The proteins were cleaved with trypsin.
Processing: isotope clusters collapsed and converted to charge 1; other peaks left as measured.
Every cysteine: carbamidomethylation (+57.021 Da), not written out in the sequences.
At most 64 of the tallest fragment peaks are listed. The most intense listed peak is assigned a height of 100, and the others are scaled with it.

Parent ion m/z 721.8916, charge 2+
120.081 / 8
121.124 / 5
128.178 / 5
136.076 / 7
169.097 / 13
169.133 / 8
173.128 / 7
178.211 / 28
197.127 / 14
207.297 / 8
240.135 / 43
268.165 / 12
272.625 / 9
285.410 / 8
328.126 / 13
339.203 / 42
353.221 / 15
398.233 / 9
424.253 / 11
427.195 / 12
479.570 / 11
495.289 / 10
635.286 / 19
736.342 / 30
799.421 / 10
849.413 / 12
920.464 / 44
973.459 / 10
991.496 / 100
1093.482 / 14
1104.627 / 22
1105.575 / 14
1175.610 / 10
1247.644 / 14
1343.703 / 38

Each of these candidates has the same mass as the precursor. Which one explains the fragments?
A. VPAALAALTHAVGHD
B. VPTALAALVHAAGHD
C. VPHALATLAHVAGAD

Answer: A
Matched b and y ion counts: 12 for A, 3 for B and 2 for C.

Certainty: 99%
Peak annotations:
m/z 169.097: internal PA
m/z 169.133: a(2)+
m/z 197.127: b(2)+
m/z 240.135: internal PAA
m/z 268.165: b(3)+
m/z 328.126: y(3)+
m/z 339.203: b(4)+
m/z 353.221: internal PAAL
m/z 424.253: internal PAALA
m/z 427.195: y(4)+
m/z 495.289: internal PAALAA
m/z 635.286: y(6)+
m/z 736.342: y(7)+
m/z 849.413: y(8)+
m/z 920.464: y(9)+
m/z 991.496: y(10)+
m/z 1175.610: y(12)+
m/z 1343.703: y(14)+